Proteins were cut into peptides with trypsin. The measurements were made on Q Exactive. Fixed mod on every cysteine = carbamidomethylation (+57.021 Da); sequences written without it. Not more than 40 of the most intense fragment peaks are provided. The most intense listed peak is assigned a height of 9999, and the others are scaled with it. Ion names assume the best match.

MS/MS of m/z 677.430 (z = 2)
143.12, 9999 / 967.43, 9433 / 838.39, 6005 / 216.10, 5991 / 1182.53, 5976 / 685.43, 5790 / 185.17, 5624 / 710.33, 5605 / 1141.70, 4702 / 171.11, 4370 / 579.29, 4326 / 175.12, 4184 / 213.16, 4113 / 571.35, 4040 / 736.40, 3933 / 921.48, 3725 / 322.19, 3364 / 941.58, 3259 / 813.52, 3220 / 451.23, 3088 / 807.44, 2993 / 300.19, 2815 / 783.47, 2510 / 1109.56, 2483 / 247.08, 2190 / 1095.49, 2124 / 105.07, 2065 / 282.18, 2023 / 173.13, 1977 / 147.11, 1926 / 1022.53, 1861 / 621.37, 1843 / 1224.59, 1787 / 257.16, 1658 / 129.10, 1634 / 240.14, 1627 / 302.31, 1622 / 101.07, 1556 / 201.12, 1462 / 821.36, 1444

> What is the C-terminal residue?
Lysine, symbol K.

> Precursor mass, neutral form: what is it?
1352.845 Da [(m/z − 1.00728) × 2].

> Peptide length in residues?
A total of 12 residues.

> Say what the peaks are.
  147.11 y1
  685.43 y6
  813.52 y7
  941.58 y8
  1141.70 y10
  571.35 y10++
  213.16 b2
  300.19 b3
  129.10 y1-H2O
  282.18 b3-H2O
  185.17 a2
  101.07 immonium Q

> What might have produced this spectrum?
LVSIQKPVQTLK - 0.99

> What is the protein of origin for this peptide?
Aurora kinase A (AURKA, Q2TA06), residues 64 to 75.

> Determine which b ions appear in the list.
b2 and b3.